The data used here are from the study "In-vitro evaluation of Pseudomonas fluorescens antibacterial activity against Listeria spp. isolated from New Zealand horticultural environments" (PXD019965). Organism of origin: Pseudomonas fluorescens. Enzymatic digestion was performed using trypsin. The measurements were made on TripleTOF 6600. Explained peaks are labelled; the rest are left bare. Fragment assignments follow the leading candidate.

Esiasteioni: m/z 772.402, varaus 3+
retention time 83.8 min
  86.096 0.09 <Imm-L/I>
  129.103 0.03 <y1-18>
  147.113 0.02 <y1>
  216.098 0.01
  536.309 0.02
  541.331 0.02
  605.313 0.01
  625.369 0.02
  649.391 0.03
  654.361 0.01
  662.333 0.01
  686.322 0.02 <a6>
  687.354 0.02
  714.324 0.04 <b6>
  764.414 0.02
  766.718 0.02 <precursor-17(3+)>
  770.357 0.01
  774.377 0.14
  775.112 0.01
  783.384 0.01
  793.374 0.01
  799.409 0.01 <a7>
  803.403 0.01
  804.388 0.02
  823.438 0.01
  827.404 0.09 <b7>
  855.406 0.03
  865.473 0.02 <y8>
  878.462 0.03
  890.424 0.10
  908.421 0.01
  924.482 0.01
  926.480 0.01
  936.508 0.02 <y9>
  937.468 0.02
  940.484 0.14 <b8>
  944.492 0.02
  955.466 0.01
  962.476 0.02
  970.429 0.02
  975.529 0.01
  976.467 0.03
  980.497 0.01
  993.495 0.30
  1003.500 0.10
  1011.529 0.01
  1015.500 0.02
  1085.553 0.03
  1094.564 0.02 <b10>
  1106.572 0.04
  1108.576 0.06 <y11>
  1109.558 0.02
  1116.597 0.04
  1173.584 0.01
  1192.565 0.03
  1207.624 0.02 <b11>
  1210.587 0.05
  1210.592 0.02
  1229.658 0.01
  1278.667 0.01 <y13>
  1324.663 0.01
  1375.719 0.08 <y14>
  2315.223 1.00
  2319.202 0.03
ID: LNEHGYIIPGLGDAGDKIFGTK (90%)
Explained intensity: 22%; From protein: Uracil phosphoribosyltransferase (upp, Q3K6Y9); Location: 187-208; Organism: Pseudomonas fluorescens; Measured neutral mass: 2314.184 Da